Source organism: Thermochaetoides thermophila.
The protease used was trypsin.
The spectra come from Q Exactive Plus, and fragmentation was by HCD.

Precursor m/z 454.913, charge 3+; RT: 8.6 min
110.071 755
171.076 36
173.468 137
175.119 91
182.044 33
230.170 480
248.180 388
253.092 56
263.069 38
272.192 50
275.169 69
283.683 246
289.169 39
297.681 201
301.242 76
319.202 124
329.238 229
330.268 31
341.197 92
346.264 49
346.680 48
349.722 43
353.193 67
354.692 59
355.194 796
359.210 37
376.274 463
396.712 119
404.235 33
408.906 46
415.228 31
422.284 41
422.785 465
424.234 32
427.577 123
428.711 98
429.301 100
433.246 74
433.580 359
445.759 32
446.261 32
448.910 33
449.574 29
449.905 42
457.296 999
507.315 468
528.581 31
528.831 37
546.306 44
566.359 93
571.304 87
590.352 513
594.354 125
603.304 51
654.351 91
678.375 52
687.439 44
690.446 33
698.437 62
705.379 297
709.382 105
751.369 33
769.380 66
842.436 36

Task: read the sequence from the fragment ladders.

For precursor m/z 454.913 and charge 3+: neutral mass 1361.717 Da.

y ions, from the C-terminus, starting at water plus a proton (19.018):
y1 376.274: +357.256 = K(+229.16)
y2 507.315: +131.041 = M
y3 654.351: +147.036 = M(+15.99)
y4 769.380: +115.029 = D
Going from the last y ion to the whole peptide (MH+): 593.34 = an open gap

b series (read from the N-terminus; start 1.007, a proton):
b1 329.238: +328.231 = V with the terminal +229.16
b2 457.296: +128.058 = Q
b3 594.354: +137.058 = H
b4 709.382: +115.028 = D
Gap between the last b ion and the whole peptide (MH+, less water): 635.33 = an open gap

matched_peptide = (+229.16)-VQHDM(+15.99)MK(+229.16); calculated_mass = 1361.720 Da.

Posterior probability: 0.99
Labelled peaks: 376.274 [y1+], 507.315 [y2+], 654.351 [y3+], 769.380 [y4+], 329.238 [b1+], 457.296 [b2+], 594.354 [b3+], 297.681 [b3++], 709.382 [b4+], 355.194 [b4++], 428.711 [b5++], 590.352 [y3-CH4SO+], 705.379 [y4-CH4SO+], 751.369 [y4-H2O+], 842.436 [y5-CH4SO+], 289.169 [b3-NH3++], 346.680 [b4-NH3++], 301.242 [a1+], 429.301 [a2+], 566.359 [a3+], 433.580 [precursor-CH4SO+++], 448.910 [precursor-H2O+++], 253.092 [int(HD)], 263.069 [int(DM(+15.99))], 110.071 [Imm-H], 230.170 [tag ion]